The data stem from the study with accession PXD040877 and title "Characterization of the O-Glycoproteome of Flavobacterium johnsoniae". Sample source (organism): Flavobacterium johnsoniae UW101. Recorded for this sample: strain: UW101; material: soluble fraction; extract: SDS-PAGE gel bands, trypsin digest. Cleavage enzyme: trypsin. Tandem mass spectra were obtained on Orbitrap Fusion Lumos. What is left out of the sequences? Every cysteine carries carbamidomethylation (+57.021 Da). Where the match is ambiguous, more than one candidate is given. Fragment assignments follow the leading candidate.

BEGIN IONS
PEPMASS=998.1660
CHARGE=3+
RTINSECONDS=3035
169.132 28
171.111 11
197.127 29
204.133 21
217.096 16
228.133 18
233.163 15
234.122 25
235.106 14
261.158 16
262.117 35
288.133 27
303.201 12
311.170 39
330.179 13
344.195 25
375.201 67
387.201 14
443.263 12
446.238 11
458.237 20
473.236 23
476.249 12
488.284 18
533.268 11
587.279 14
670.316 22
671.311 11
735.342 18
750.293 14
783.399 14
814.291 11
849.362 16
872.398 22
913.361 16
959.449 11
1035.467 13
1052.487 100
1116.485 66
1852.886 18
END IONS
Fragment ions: 204.133 (y(2) +GK); 303.201 (y(3) +V); 488.284 (y(5) +AN); 735.342 (y(7) +CS); 872.398 (y(8) +H); 1116.485 (y(10) +PM[+15.9949]); 171.111 (b(2) +GI); 476.249 (b(5) +FSA); 1052.487 (y(10)-64); 1852.886 (y(17)-64); 387.201 (b(4)-18); 458.237 (b(5)-18); 344.195 (int PVF); 375.201 (int LNF); 446.238 (int ALNF); 473.236 (int PVFE); 587.279 (int PVFEN)
Candidate: GIFSALNFILPVFENTLPM[+15.9949]HCSANVGK, 90%
Modifications: oxidation on M19; Molecular formula: C136H210N34O38S2; Calculated monoisotopic mass: 2991.4987 Da; Error: -7.5 ppm; Intensity explained: 53%; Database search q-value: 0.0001; Protein match: Phosphoenolpyruvate carboxykinase (ATP) (pckA, A5FK68); Residues: 202-228; Species: Flavobacterium johnsoniae; Neutral mass: 2991.476 Da; Residues the ladder does not order: G1-I2, F3-A5, L6-L17, P18-M19, C21-S22, A23-N24, G26-K27